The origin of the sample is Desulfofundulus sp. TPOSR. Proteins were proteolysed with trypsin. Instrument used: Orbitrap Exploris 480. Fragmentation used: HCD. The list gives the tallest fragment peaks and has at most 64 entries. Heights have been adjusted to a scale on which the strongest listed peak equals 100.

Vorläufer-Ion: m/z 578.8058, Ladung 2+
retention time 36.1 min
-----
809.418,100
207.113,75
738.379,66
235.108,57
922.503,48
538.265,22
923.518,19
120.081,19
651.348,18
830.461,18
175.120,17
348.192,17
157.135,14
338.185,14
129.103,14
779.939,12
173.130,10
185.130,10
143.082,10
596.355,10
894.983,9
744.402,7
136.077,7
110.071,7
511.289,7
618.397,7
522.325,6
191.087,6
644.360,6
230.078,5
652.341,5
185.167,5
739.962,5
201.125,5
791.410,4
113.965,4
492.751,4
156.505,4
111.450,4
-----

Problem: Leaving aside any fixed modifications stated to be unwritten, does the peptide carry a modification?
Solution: No, none to report.

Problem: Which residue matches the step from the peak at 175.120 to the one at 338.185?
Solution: The residue matching the gap of 163.065 is tyrosine (Y), residue mass 163.063.

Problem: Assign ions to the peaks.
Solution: imm. F 120.081 | imm. Y 136.077 | internal-LA-CO 157.135 | internal-SL-CO 173.130 | y1+ 175.120 | internal-LA 185.130 | internal-SL 201.125 | a2+ 207.113 | b2+ 235.108 | y2+ 338.185 | b3+ 348.192 | y4+ 538.265 | y5+ 651.348 | y6+ 738.379 | y7-H2O+ 791.410 | y7+ 809.418 | y8+ 922.503

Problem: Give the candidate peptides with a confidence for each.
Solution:
1) SFLASLAEYR [99%]

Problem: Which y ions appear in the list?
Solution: y1, y2, y4, y5, y6, y7 and y8.

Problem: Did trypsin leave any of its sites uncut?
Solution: Count: 0.